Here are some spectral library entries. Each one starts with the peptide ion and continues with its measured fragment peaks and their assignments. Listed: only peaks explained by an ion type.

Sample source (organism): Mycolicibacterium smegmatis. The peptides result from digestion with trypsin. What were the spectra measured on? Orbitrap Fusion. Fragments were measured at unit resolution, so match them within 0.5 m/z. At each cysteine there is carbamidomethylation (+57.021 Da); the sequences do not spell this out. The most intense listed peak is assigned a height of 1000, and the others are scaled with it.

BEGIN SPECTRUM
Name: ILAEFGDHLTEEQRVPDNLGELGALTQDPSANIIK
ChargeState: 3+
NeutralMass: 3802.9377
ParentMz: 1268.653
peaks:
129.1, 93 (y1-H2O)
147.2, 135 (y1)
199.2, 265 (a2)
227.3, 287 (b2)
260.2, 191 (y2)
373.4, 74 (y3)
427.3, 119 (b4)
487.2, 114 (y4)
558.4, 118 (y5)
742.5, 1000 (y7)
743.4, 487 (y7 M+1)
820.7, 262 (b14++ or b22-H2O+++)
857.5, 199 (y8)
870.2, 431 (b15++)
883.3, 141 (b8)
985.5, 76 (y9)
996.6, 85 (b9)
1033.5, 163 (y20++ or b18++)
1086.6, 195 (y10)
1089.8, 94 (b19++)
1118.4, 121 (b20++)
1182.9, 295 (b21++)
1193.6, 150 (y33+++)
1199.5, 113 (y11)
1327.7, 114 (y13)
1355.6, 86 (b12)
END SPECTRUM
Confidence: 99%

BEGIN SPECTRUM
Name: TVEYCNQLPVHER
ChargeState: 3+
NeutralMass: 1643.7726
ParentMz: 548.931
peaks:
136.1, 109 (imm(Y))
157.1, 77 (y1-H2O)
173.1, 1000 (a2)
175.2, 160 (y1)
183.2, 101 (b2-H2O)
201.2, 236 (b2)
221.1, 339 (y3++)
312.1, 89 (b3-H2O)
319.4, 89 (y5++)
330.1, 67 (b3)
441.3, 125 (y3)
540.3, 56 (y4)
637.4, 640 (y5)
750.5, 148 (y6)
992.5, 65 (y8)
END SPECTRUM
Confidence: 99%

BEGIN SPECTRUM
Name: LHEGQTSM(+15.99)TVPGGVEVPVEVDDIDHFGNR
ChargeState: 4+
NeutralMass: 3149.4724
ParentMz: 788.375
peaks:
157.1, 228 (y1-H2O)
175.1, 320 (y1)
219.1, 399 (b4++)
251.1, 594 (b2)
283.2, 1000 (b5++)
346.2, 275 (y3)
380.2, 247 (b3)
565.2, 330 (b5)
630.4, 886 (y5)
631.4, 369 (y5 M+1)
658.9, 295 (y11++)
666.4, 235 (b6)
735.3, 419 (b7-H2O)
745.3, 278 (y6)
756.9, 957 (y13++)
806.6, 464 (y14++)
973.5, 333 (y8)
983.4, 619 (b9-H2O)
984.5, 485 (b9-H2O M+1)
1001.4, 437 (b9)
1002.4, 246 (b9 M+1)
1025.9, 398 (y19++)
1082.5, 260 (b10-H2O)
1088.5, 371 (y9)
1100.5, 869 (b10)
1101.5, 467 (b10 M+1)
END SPECTRUM
Confidence: 99%

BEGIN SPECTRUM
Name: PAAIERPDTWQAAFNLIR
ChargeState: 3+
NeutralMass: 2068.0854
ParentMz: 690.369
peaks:
141.1, 372 (a2)
159.1, 200 (imm(W))
169.1, 382 (b2)
175.2, 138 (y1)
240.1, 246 (b3)
288.3, 45 (y2)
476.4, 59 (b9++)
498.3, 38 (y4-NH3)
515.3, 46 (y4)
633.4, 63 (b11++)
662.4, 163 (y5)
663.4, 63 (y5 M+1)
733.4, 163 (y6)
804.5, 342 (y7)
805.4, 136 (y7 M+1)
859.2, 286 (y14++)
915.7, 294 (y15++)
932.6, 114 (y8)
951.4, 1000 (b9 or y16++)
986.8, 714 (y17++)
1118.7, 35 (y9)
1137.5, 75 (b10)
1138.7, 37 (b10 M+1)
1219.7, 92 (y10)
1220.6, 34 (y10 M+1)
1431.8, 45 (y12)
END SPECTRUM
Confidence: 99%